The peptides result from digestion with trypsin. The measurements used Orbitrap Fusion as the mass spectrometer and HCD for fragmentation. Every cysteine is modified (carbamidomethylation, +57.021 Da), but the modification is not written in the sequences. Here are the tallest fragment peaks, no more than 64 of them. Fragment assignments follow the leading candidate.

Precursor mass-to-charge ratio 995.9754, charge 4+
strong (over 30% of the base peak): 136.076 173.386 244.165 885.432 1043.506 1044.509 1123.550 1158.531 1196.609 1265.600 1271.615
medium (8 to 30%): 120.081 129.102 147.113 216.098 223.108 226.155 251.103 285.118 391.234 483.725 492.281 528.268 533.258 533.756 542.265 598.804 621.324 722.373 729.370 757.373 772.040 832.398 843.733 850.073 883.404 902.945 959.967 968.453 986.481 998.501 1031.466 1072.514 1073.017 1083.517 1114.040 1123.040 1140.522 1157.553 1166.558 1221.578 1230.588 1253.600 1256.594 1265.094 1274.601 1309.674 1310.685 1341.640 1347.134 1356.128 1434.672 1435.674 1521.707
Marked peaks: 147.113 is y1 +K, 244.165 is y2 +P, 391.234 is y3 +F, 492.281 is y4 +T, 621.324 is y5 +E, 722.373 is y6 +T, 885.432 is y7 +Y, 986.481 is y8 +T, 1043.506 is y9 +G, 1158.531 is y10 +D, 1271.615 is y11 +L, 1434.672 is y12 +Y, 1521.707 is y13 +S, 883.404 is b8, 1083.517 is b10 +TV, 542.265 is b10++, 1196.609 is b11 +I, 598.804 is b11++, 1309.674 is b12 +I, 757.373 is b14++ +M[+15.9949]G, 902.945 is b17++ +PGH, 959.967 is b19++ +GG, 1072.514 is b22++ +PAG, 1123.040 is b23++ +T, 1166.558 is b24++ +S, 1230.588 is b25++ +Q, 129.102 is y1-H2O, 226.155 is y2-H2O, 1140.522 is y10-H2O, 1253.600 is y11-H2O, 483.725 is b9-H2O++, 533.258 is b10-H2O++, 533.756 is b10-NH3++, 1114.040 is b23-H2O++, 1221.578 is b25-H2O++, 1265.094 is b26-H2O++, 1265.600 is b26-NH3++, 1347.134 is b27-NH3++, 216.098 is int. NT, 223.108 is int. SY-CO, 251.103 is int. SY, 120.081 is Imm-F, 136.076 is Imm-Y, 1073.017 is b22++ 13C, 1123.550 is b23++ 13C, 1310.685 is b12 13C, 1435.674 is y12 13C
Best candidate: FIADHGQNTVIIM[+15.9949]GPGHGGPAGTSQSYLDGTYTETFPK
Confidence: 99%
Mods: oxidation on M13 | Theoretical neutral mass: 3979.8687 Da | Precursor mass error: +1.0 ppm | Bond coverage: 23 of 37 | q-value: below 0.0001 | Neutral mass: 3979.872 Da